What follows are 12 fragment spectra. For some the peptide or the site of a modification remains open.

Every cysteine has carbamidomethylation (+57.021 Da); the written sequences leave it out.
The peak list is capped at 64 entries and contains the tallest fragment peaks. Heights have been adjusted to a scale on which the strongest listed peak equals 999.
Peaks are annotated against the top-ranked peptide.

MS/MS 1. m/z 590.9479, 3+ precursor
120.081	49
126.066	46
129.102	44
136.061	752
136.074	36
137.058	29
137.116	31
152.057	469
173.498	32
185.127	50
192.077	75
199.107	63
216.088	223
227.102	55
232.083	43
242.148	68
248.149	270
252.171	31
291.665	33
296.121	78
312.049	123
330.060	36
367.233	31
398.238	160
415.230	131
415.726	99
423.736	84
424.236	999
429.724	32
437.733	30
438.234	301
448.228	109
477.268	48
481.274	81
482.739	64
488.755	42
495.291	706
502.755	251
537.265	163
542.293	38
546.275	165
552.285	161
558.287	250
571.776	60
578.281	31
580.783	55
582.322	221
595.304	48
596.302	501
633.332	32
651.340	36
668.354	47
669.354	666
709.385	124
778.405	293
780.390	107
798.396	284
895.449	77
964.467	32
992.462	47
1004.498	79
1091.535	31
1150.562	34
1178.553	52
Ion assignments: 185.127 y1; 199.107 internal-PE-CO; 227.102 internal-PE; 242.148 y2; 248.149 y5++; 291.665 y6++; 367.233 b3; 398.238 y4; 438.234 b8-H3PO4++; 448.228 y9++; 481.274 b4; 482.739 y10-H3PO4++; 495.291 y5; 502.755 b9-H3PO4++; 546.275 b10-H3PO4++; 558.287 precursor-H3PO4+++; 582.322 y6; 596.302 b5; 651.340 y7-H2O; 669.354 y7; 709.385 b6; 778.405 b7-H3PO4; 780.390 y8-H2O; 798.396 y8; 895.449 y9; 964.467 y10-H3PO4; 1004.498 b9-H3PO4; 1091.535 b10-H3PO4
Sequence: R[+10.0083]VTNDIS[+79.9663]PESSPGVGR[+10.0083]
Posterior probability: 0.99
Taxon: Homo sapiens

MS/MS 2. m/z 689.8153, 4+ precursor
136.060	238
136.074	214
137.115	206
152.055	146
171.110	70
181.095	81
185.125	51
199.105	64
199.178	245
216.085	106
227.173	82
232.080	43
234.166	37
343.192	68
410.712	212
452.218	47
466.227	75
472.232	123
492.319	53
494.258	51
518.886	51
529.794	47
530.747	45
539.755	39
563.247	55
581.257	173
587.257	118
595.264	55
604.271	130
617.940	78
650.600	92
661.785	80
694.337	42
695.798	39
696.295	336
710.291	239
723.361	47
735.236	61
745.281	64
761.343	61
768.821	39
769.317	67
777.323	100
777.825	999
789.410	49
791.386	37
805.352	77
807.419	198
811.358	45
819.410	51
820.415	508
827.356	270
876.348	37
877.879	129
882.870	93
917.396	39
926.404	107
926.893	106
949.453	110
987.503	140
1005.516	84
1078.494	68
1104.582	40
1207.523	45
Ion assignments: 136.074 immonium Y; 171.110 internal-PT-CO; 181.095 internal-PT-H2O; 185.125 y1; 199.105 internal-PT; 199.178 a2; 227.173 b2; 234.166 internal-PK[+8.0142]; 343.192 y3; 410.712 y7++; 452.218 internal-K[+8.0142]EGE; 466.227 y8-H2O++; 472.232 y4; 492.319 b4; 494.258 b9-H2O++; 530.747 y9-H2O++; 539.755 y9++; 587.257 y5; 595.264 y10-H2O++; 604.271 y10++; 650.600 y16+++; 661.785 y11++; 696.295 y12-H3PO4++; 723.361 y6; 745.281 y12++; 777.825 y13-H3PO4++; 789.410 b7-H2O; 805.352 b20+++; 807.419 b7; 820.415 y7; 827.356 y14-H3PO4++; 876.348 y14++; 877.879 y15-H3PO4++; 926.404 y16-H3PO4++; 926.893 y16-H3PO4++ isotope; 949.453 y8; 987.503 b9-H2O; 1005.516 b9; 1078.494 y9; 1104.582 b10; 1207.523 y10
Sequence: LLK[+8.0142]EGEEPTVYS[+79.9663]DEEEPK[+8.0142]DESAR[+10.0083]
Posterior probability: 0.99
Taxon: Homo sapiens

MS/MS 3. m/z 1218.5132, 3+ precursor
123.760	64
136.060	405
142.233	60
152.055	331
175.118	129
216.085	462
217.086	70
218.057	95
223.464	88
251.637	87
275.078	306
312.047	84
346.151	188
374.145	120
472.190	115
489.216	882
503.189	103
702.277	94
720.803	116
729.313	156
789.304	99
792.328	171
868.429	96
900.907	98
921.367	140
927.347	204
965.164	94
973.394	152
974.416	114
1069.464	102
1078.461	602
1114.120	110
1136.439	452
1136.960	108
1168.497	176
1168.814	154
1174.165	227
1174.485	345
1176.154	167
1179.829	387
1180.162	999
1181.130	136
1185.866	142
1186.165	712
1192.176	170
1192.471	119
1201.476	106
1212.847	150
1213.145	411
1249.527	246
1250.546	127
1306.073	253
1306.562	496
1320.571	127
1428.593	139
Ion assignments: 175.118 y1; 218.057 b2; 275.078 b3; 346.151 a4; 374.145 b4; 472.190 y4-NH3; 489.216 y4; 503.189 b5; 702.277 b7; 720.803 y13-NH3++; 729.313 y13++; 789.304 b8; 792.328 y7; 921.367 y8; 973.394 y18++; 1069.464 y20-H2O++; 1078.461 y20++; 1136.439 y10; 1185.866 precursor-H3PO4+++; 1212.847 precursor-NH3+++; 1249.527 y11; 1250.546 b24-H2O++; 1306.073 y24++; 1306.562 y24++ isotope; 1320.571 y12
Sequence: CGGVEQASSS[+79.9663]PRSDPLGSTQDHALSQESSEPGCR
Posterior probability: 0.80
Close rivals: CGGVEQASS[+79.9663]SPRSDPLGSTQDHALSQESSEPGCR [0.10]; CGGVEQAS[+79.9663]SSPRSDPLGSTQDHALSQESSEPGCR [0.05]
Localization is not certain.
Taxon: Homo sapiens

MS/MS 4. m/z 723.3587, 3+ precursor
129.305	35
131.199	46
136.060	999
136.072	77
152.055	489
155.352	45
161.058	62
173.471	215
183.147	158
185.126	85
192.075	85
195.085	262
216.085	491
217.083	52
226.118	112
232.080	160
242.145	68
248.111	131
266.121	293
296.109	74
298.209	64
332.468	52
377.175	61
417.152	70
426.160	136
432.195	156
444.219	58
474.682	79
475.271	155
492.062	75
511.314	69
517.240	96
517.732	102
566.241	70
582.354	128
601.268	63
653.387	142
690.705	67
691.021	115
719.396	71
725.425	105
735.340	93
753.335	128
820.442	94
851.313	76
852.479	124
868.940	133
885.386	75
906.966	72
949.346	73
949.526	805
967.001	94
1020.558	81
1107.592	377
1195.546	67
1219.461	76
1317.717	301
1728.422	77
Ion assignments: 185.126 y1; 195.085 b2; 226.118 internal-PQ; 248.111 b3-H2O; 266.121 b3; 298.209 y2; 377.175 b8-H3PO4++; 417.152 b8-H2O++; 426.160 b8++; 432.195 b5-H3PO4; 474.682 b9++; 475.271 y10++; 511.314 y5; 582.354 y6; 601.268 b12-H2O++; 653.387 y7; 690.705 precursor-H3PO4+++; 719.396 y15-NH3++; 753.335 b8-H3PO4; 851.313 b8; 852.479 y9; 949.526 y10; 967.001 y21-H3PO4++; 1020.558 y11; 1107.592 y12; 1317.717 y14
Sequence: HGAPS[+79.9663]PSHPISAPQAAAAAALR[+10.0083]
Posterior probability: 0.90
Close rivals: HGAPSPS[+79.9663]HPISAPQAAAAAALR[+10.0083] [0.05]
Localization is not certain.
Taxon: Homo sapiens

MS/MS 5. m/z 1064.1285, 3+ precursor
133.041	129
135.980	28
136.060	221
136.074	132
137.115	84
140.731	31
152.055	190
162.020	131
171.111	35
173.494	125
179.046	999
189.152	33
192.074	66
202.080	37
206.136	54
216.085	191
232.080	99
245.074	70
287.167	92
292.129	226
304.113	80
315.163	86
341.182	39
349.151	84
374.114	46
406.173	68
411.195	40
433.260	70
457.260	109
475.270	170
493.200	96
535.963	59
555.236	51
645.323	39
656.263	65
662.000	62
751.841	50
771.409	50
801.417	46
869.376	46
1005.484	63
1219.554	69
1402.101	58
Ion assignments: -
Sequence: no confident match

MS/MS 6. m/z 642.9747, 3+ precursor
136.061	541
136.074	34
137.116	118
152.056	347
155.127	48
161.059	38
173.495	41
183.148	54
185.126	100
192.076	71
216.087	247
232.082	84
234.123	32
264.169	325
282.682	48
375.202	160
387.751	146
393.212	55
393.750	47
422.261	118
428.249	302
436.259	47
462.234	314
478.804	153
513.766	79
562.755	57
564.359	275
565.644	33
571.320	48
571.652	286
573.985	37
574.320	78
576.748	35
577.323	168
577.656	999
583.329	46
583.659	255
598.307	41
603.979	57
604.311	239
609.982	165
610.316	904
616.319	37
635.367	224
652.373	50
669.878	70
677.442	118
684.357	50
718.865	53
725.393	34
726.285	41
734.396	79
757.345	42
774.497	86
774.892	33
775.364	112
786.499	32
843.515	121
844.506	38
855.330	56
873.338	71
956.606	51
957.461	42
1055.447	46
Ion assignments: 185.126 y1; 264.169 b2; 282.682 y5++; 375.202 b3-H2O; 387.751 y7++; 393.212 b3; 422.261 y8-H3PO4++; 428.249 y4; 462.234 b4-H3PO4; 478.804 y9-H3PO4++; 564.359 y5; 576.748 b10-H3PO4++; 610.316 precursor-H3PO4+++; 635.367 y12-H3PO4++; 677.442 y6; 684.357 y12++; 718.865 y13-H3PO4++; 726.285 b6-H2O; 774.497 y7; 775.364 b7-H3PO4; 843.515 y8-H3PO4; 844.506 y8-H3PO4 isotope; 855.330 b7-H2O; 873.338 b7; 956.606 y9-H3PO4; 1055.447 b9-H3PO4
Sequence: R[+10.0083]PES[+79.9663]PSEIS[+79.9663]PIK[+8.0142]GSVR[+10.0083]
Posterior probability: 0.99
Taxon: Homo sapiens

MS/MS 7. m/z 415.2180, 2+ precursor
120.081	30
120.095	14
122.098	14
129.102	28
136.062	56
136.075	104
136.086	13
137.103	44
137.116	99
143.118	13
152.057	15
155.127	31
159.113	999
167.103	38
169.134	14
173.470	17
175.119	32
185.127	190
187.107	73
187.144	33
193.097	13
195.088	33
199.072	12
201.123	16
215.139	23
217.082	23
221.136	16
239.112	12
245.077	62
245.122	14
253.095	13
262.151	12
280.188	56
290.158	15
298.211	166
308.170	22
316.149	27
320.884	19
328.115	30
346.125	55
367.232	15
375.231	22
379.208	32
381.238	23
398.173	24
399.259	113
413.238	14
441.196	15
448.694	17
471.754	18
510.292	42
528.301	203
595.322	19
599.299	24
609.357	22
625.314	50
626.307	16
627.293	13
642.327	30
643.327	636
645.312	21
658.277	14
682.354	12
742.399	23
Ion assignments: 159.113 a2; 185.127 y1; 187.107 b2; 187.144 internal-TL-CO; 215.139 internal-TL; 217.082 internal-DE-CO; 245.077 internal-DE; 298.211 y2; 328.115 internal-DET-H2O; 346.125 internal-DET; 399.259 y3; 510.292 y4-H2O; 528.301 y4; 625.314 y5-H2O; 626.307 y5-NH3; 627.293 b6-H2O; 643.327 y5; 645.312 b6; 742.399 y6
Sequence: SVDETLR[+10.0083]
Posterior probability: 0.99

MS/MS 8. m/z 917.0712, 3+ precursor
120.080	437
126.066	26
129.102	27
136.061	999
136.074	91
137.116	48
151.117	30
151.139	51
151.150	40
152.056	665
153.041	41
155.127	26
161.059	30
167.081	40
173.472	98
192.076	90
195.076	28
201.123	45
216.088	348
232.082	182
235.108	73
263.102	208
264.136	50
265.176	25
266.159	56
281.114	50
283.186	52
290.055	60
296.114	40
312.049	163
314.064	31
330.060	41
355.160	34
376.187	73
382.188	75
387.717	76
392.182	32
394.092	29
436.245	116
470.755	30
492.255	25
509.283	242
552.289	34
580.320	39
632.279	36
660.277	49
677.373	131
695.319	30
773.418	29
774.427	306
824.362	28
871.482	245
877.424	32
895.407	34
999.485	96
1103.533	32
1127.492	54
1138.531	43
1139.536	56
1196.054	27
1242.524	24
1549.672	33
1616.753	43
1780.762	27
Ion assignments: 120.080 immonium F; 136.074 immonium Y; 137.116 y1-H2O; 155.127 y1; 235.108 a2; 263.102 b2; 265.176 y2-H2O; 266.159 y2-NH3; 283.186 y2; 355.160 internal-PEQ; 376.187 b3; 382.188 internal-PFH; 387.717 y7++; 392.182 internal-DIY; 436.245 y8++; 470.755 y9-H3PO4++; 492.255 y4-NH3; 509.283 y4; 552.289 y10-H3PO4++; 580.320 y5; 677.373 y6; 695.319 internal-PFHPTD; 774.427 y7; 871.482 y8; 877.424 y16-H3PO4++; 999.485 y18-H3PO4++; 1138.531 y20-H3PO4++; 1780.762 b15-H3PO4
Sequence: FDIYDPFHPTDEAYS[+79.9663]PPPAPEQK[+8.0142]
Posterior probability: 0.99
Taxon: Homo sapiens

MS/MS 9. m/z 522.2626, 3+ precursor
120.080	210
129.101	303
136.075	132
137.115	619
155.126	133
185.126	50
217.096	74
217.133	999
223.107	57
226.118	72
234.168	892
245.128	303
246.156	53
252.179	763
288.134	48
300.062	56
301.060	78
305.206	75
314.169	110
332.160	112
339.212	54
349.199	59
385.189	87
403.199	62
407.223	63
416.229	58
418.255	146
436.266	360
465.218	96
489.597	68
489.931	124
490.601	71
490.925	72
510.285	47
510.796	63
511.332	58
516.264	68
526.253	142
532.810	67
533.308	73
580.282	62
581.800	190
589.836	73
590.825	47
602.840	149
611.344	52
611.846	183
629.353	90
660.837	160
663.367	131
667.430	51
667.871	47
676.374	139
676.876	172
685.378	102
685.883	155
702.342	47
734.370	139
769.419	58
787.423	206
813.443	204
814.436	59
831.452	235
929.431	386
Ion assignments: 120.080 immonium F; 137.115 y1-H2O; 155.126 y1; 217.133 a2; 226.118 internal-PQ; 234.168 y2-H2O; 245.128 b2; 252.179 y2; 305.206 internal-APK[+8.0142]; 332.160 b3; 339.212 y3; 385.189 b4-H2O; 403.199 b4; 416.229 y8-H3PO4++; 418.255 y4-H2O; 436.266 y4; 465.218 y8++; 489.597 precursor-H3PO4+++; 516.264 precursor-H2O+++; 532.810 y10-H3PO4++; 533.308 y10-H3PO4++ isotope; 581.800 y10++; 611.846 y12-H3PO4++; 660.837 y12++; 685.378 y13-H3PO4++; 685.883 y13-H3PO4++ isotope; 734.370 y13++; 831.452 y8-H3PO4; 929.431 y8
Sequence: PFSAPK[+8.0142]PQTS[+79.9663]PSPK[+8.0142]
Posterior probability: 0.85
Close rivals: PFSAPK[+8.0142]PQT[+79.9663]SPSPK[+8.0142] [0.15]
Localization is not certain.
Taxon: Homo sapiens

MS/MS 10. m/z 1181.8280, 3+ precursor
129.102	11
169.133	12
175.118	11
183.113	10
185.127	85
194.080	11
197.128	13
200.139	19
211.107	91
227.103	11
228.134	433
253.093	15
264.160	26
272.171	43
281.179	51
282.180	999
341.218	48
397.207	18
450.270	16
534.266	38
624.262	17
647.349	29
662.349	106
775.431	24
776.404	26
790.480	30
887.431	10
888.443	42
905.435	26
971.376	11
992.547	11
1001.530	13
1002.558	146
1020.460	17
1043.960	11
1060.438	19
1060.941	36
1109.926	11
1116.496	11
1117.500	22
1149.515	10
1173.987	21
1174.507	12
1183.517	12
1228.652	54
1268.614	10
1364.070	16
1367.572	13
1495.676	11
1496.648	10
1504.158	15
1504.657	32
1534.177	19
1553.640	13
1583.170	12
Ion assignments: 169.133 internal-PV-CO; 185.127 y1; 197.128 internal-PV; 200.139 a2; 211.107 b2-NH3; 227.103 internal-PE; 228.134 b2; 253.093 internal-HD; 282.180 y2; 341.218 b3; 397.207 y3; 450.270 internal-PVSR[+10.0083]; 534.266 y4; 647.349 y5; 662.349 internal-PVSR[+10.0083]PD; 790.480 b7; 887.431 y7-H2O; 905.435 y7; 1002.558 b9; 1020.460 y8; 1183.517 y9; 1228.652 b11; 1367.572 y11-H3PO4
Sequence: VQIPVSR[+10.0083]PDPEPVS[+79.9663]DNEEDS[+79.9663]YDEEIHDPR[+10.0083]
Posterior probability: 0.99
Taxon: Homo sapiens

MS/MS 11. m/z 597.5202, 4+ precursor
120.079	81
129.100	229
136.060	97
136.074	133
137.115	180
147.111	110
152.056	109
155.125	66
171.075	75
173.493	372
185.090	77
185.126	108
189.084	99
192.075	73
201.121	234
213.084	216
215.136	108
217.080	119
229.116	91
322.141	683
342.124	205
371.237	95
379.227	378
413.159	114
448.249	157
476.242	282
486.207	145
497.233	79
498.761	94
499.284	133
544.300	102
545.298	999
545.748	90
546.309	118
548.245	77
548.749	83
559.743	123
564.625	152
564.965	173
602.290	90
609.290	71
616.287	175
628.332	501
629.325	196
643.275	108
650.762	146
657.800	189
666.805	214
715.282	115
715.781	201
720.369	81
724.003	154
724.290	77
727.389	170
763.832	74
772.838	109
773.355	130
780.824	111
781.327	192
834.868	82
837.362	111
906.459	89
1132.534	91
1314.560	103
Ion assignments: 120.079 immonium F; 185.126 y1; 322.141 y5++; 342.124 internal-PDE; 379.227 y3; 413.159 internal-PDEA; 448.249 y4-H3PO4; 486.207 b8++; 545.298 y5-H3PO4; 546.309 y5-H3PO4 isotope; 559.743 b9++; 616.287 b10++; 643.275 y5; 657.800 b11-H2O++; 666.805 b11++; 763.832 b13-H2O++; 772.838 b13++; 837.362 b14++
Sequence: K[+8.0142]DEHMGHQFLTPDEAPS[+79.9663]PPR[+10.0083]
Posterior probability: 0.99
Taxon: Homo sapiens

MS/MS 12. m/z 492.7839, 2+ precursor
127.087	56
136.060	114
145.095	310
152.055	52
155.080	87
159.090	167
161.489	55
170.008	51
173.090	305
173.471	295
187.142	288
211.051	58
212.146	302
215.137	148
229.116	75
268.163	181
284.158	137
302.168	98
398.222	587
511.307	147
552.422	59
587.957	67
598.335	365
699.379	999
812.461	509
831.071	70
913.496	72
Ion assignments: 145.095 a2; 155.080 b2-H2O; 159.090 immonium W; 173.090 b2; 187.142 internal-TI-CO; 212.146 y2; 215.137 internal-TI; 268.163 b3-H2O; 284.158 internal-ITS-H2O; 302.168 internal-ITS; 398.222 y3; 511.307 y4; 598.335 y5; 699.379 y6; 812.461 y7
Sequence: ATITSLWGK[+8.0142]
Posterior probability: 0.99

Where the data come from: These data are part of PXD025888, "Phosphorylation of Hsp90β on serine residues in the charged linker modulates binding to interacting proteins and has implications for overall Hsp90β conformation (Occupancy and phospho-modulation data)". The specimen is from Homo sapiens. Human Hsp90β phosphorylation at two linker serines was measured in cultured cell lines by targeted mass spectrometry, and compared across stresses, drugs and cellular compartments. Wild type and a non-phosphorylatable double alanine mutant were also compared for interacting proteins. MS/MS acquired on Orbitrap Fusion.